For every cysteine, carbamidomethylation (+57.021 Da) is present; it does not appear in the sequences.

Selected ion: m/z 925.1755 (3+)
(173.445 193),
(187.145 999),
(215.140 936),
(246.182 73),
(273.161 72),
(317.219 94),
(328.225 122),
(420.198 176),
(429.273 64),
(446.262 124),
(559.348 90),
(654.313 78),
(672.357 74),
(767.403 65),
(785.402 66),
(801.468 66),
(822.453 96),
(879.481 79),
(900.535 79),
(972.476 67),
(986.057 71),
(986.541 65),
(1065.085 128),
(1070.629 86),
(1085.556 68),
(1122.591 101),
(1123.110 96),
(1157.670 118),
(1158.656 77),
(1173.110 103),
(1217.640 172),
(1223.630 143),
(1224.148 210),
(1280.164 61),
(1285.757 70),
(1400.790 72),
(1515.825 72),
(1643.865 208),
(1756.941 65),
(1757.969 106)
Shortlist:
1. TLITTDGTTLLGADDKSGIVEIIEAVK (99%)
Theoretical neutral mass: 2772.5008 Da
Error: +1.4 ppm
Share of listed intensity explained: 71%
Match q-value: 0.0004
Protein match: Peptidase T (pepT, P58794)
Residues: 132-158
Ion assignments: 246.182 [y2 +VK], 317.219 [y3 +A], 446.262 [y4 +E], 559.348 [y5 +I], 801.468 [y7 +EI], 900.535 [y8 +V], 1070.629 [y10 +GI], 1157.670 [y11 +S], 1285.757 [y12 +K], 1400.790 [y13 +D], 1515.825 [y14 +D], 1643.865 [y16 +GA], 822.453 [y16 2+], 1756.941 [y17 +L], 986.057 [y19 2+ +TL], 1065.085 [y21 2+ +GT], 1122.591 [y22 2+ +D], 1173.110 [y23 2+ +T], 1223.630 [y24 2+ +T], 215.140 [b2 +TL], 328.225 [b3 +I], 429.273 [b4 +T], 785.402 [b8-H2O], 187.145 [a2]

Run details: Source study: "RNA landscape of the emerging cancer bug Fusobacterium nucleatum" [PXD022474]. The sample was obtained from Fusobacterium nucleatum subsp. nucleatum ATCC 23726. Sample details: strain: ATCC 23726. Proteins were subjected to digestion with trypsin. For these measurements the instrument was Orbitrap Fusion and fragmentation was done by HCD.